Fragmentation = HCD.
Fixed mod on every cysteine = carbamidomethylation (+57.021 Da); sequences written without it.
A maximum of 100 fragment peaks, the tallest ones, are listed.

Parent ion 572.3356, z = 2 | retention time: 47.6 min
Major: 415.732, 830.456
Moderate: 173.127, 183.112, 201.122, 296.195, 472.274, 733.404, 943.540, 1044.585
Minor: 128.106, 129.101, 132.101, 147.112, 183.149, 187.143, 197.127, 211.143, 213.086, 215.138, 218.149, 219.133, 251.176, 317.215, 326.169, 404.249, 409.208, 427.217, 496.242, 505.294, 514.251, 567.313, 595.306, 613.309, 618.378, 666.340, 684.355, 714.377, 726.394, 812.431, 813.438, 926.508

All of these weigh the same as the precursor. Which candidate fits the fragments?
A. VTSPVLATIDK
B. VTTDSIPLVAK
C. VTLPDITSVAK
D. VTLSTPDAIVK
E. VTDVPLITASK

The answer is C.

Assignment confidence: 0.99
Peaks accounted for: 147.11: y1+ | 218.15: y2+ | 317.22: y3+ | 404.25: y4+ | 505.29: y5+ | 618.38: y6+ | 733.40: y7+ | 830.46: y8+ | 415.73: y8++ | 943.54: y9+ | 472.27: y9++ | 1044.59: y10+ | 201.12: b2+ | 926.51: b9+ | 129.10: y1-H2O+ | 813.44: y8-NH3+ | 183.11: b2-H2O+ | 296.20: b3-H2O+ | 173.13: a2+ | 183.15: internal-LP-CO | 187.14: internal-TL-CO | 197.13: internal-TL-H2O | 211.14: internal-LP | 213.09: internal-PD | 215.14: internal-TL | 326.17: internal-LPD | 427.22: internal-TLPD | 514.25: internal-PDITS